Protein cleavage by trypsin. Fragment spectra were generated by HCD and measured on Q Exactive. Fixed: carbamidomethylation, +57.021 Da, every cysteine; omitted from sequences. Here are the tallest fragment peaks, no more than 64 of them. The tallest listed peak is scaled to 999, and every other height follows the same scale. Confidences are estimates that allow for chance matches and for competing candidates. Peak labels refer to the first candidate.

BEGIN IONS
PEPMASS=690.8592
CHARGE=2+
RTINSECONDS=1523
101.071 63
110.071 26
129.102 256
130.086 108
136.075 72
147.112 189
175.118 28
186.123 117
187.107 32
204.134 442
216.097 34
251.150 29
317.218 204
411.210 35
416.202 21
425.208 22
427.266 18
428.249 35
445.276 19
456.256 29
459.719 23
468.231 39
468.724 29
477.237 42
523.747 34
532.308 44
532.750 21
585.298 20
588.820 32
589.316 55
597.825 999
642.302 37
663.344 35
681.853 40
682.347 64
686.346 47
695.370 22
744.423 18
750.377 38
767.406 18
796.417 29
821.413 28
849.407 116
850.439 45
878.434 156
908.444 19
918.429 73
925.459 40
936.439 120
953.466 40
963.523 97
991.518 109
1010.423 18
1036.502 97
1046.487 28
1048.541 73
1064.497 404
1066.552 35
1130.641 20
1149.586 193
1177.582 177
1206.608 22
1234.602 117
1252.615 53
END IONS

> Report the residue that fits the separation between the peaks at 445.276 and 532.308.
The peaks are 87.032 apart, matching serine (S) with residue mass 87.032.

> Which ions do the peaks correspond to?
147.112 (y1); 204.134 (y2); 317.218 (y3); 445.276 (y4); 532.308 (y5); 695.370 (y6); 796.417 (y7); 925.459 (y8); 597.825 (y10++); 456.256 (b4); 585.298 (b5); 686.346 (b6); 849.407 (b7); 425.208 (b7++); 936.439 (b8); 468.724 (b8++); 1064.497 (b9); 532.750 (b9++); 1177.582 (b10); 1234.602 (b11); 129.102 (y1-H2O); 130.086 (y1-NH3); 186.123 (y2-H2O); 187.107 (y2-NH3); 427.266 (y4-H2O); 428.249 (y4-NH3); 588.820 (y10-H2O++); 589.316 (y10-NH3++); 416.202 (b7-H2O++); 918.429 (b8-H2O); 459.719 (b8-H2O++); 1046.487 (b9-H2O); 523.747 (b9-H2O++); 821.413 (a7); 908.444 (a8); 1036.502 (a9); 1149.586 (a10); 1206.608 (a11); 681.853 (prec-H2O++); 682.347 (prec-NH3++); 216.097 (internal-SQ); 101.071 (imm(Q)); 136.075 (imm(Y))

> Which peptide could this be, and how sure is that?
ADLRETYSQLGK, 99%

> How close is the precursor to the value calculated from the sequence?
The theoretical value, m/z 690.8595, yields a relative error of -0.5 ppm.